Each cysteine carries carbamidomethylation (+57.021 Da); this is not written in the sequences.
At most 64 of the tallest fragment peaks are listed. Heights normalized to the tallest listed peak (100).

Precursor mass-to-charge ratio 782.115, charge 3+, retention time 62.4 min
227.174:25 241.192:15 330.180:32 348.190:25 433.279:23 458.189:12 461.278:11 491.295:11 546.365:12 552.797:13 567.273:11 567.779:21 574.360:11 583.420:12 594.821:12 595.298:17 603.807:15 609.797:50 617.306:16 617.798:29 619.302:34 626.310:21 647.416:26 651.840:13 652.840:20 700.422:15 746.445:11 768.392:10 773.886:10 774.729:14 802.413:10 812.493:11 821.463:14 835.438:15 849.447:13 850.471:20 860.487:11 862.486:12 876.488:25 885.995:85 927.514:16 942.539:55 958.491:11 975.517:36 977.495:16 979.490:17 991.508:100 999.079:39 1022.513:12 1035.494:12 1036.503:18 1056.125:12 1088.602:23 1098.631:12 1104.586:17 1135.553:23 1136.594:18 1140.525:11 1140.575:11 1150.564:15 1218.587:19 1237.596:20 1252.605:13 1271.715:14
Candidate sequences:
- FSLLLADTVLVTDQKPELLTK (prob. 0.90)
Explained intensity: 27%
Stretches of unproven order: F1-L3, D7-L10, V11-K15, P16-K21
Fragment annotation:
700.422,y6
1271.715,y11
850.471,y15^2
885.995,y16^2 +A
942.539,y17^2 +L
999.079,y18^2 +L
348.190,b3 +FSL
461.278,b4 +L
574.360,b5 +L
330.180,b3-H2O
862.486,b16-H2O^2
433.279,a4
546.365,a5

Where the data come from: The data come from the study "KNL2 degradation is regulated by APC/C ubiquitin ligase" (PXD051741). Biological source: Arabidopsis thaliana. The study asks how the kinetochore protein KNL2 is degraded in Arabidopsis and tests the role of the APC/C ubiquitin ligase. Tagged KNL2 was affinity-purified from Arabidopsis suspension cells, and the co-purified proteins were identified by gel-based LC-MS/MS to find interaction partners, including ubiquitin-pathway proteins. Enzymatic digestion was performed using trypsin. The mass spectrometer used for acquisition was maXis.